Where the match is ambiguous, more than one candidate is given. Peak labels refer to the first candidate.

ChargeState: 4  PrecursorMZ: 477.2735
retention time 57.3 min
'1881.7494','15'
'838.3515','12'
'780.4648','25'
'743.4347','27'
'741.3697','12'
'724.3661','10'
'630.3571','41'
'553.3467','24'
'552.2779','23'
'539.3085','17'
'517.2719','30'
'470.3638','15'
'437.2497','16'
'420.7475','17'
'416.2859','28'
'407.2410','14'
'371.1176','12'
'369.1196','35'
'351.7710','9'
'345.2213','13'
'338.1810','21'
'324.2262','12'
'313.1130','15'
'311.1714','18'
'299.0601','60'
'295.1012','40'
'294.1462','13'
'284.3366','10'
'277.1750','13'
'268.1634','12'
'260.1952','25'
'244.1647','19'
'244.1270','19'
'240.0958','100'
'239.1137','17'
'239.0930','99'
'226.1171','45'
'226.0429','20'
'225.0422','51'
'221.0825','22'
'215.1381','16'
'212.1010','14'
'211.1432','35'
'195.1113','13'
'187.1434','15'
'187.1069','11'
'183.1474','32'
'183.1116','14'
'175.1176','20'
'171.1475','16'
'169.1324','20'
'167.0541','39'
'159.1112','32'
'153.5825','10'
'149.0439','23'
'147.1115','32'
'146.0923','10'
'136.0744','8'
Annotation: 147.1115 -> y1 +K; 260.1952 -> y2 +L; 416.2859 -> y4 +GV; 553.3467 -> y5 +H; 277.1750 -> y5++; 780.4648 -> y7 +NL; 539.3085 -> y10-H2O++; 239.1137 -> b2-H2O; 240.0958 -> b2-NH3; 338.1810 -> b3-H2O; 437.2497 -> b4-H2O; 552.2779 -> b5-H2O; 407.2410 -> internal LHGV
Top hit: QQVVDKIESVNLHGVLK
Posterior probability: 0.90
Modifications: none
Chemical formula: C84H144N24O26
Theoretical neutral mass: 1905.0684 Da
Mass error: -1.8 ppm
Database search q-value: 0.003
Species: Nitrospira moscoviensis
Residues whose order the peaks leave open: Q1-V10, N11-L12, G14-V15

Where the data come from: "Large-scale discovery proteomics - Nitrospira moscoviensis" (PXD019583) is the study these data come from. The sample originates from Nitrospira moscoviensis. Sample details: run type: fraction series; strain: M-1; genome: NZ_CP011801.1; material: cells; medium: NOB mineral salts medium with nitrite; setting: membrane bioreactor, steady state; extract: soluble protein fraction, high pH reversed-phase fractionated; fraction: high pH fraction 5. Peptides were generated by digestion with trypsin. Data were collected on Q Exactive.